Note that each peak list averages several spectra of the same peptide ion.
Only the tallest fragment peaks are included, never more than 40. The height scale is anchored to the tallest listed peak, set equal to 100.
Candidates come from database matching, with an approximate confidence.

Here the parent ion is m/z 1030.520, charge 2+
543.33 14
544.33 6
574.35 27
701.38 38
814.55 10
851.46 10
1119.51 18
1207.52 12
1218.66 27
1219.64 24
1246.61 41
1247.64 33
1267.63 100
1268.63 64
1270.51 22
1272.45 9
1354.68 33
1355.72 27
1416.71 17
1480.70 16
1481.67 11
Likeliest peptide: DWLQYSPPATEAPSSALVK (60%)
Peak annotations: {"701.38": "y7", "1267.63": "y13", "1354.68": "y14", "543.33": "b4", "814.55": "y16-H2O²⁺", "1270.51": "b11-H2O", "544.33": "b4+i", "1268.63": "y13+i", "1355.72": "y14+i"}

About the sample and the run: The sample material stems from Zea mays. Frag. method: HCD. Expect fragment mass errors of up to 0.5 m/z.